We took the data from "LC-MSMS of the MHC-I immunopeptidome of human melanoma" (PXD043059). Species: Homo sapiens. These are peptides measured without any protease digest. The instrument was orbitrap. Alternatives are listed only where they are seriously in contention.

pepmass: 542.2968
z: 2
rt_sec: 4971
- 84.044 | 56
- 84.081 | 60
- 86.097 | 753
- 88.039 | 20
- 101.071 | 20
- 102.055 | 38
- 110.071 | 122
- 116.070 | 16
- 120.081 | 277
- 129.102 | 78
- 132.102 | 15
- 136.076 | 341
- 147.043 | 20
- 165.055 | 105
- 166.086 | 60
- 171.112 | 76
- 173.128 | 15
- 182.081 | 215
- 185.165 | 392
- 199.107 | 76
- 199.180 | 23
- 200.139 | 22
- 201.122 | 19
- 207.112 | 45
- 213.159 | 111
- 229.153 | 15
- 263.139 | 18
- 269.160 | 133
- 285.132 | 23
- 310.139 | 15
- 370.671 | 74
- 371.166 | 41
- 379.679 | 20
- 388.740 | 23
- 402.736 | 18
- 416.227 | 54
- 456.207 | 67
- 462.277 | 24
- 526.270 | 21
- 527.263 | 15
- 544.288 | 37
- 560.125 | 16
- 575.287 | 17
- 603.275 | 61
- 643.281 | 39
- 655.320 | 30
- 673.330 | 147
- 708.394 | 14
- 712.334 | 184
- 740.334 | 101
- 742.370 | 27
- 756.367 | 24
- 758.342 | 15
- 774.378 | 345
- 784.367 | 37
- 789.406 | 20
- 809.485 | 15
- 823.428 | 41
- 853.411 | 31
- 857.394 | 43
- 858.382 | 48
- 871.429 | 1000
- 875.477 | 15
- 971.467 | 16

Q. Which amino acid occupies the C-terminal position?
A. L/I = leucine or isoleucine.

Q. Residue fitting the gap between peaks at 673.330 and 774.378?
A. The residue mass of threonine (T) is 101.048, which matches the gap of 101.048.

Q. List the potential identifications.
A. {"VLPTEQFHL": 0.99}

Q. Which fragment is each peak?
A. 132.102 -> y_1 | 269.160 -> y_2 | 416.227 -> y_3 | 544.288 -> y_4 | 673.330 -> y_5 | 774.378 -> y_6 | 871.429 -> y_7 | 213.159 -> b_2 | 527.263 -> y_4-NH3 | 655.320 -> y_5-H2O | 756.367 -> y_6-H2O | 853.411 -> y_7-H2O | 185.165 -> a_2 | 171.112 -> internal PT-CO | 199.107 -> internal PT | 285.132 -> internal FH | 456.207 -> internal PTEQ | 603.275 -> internal PTEQF | 740.334 -> internal PTEQFH | 84.044 -> imm(E-H2O) | 86.097 -> imm(L/I) | 101.071 -> imm(Q) | 102.055 -> imm(E) | 110.071 -> imm(H) | 120.081 -> imm(F)

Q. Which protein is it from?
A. Probable ATP-dependent RNA helicase DDX56 (DDX56, Q9NY93), residues 389 to 397.

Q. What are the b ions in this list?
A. b2.

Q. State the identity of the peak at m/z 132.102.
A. The ion observed at m/z 132.102 is y_1. It represents the last residue (L), charge 1+.

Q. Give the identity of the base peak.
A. m/z 871.429 is y_7: the last 7 residues (PTEQFHL), charge 1+.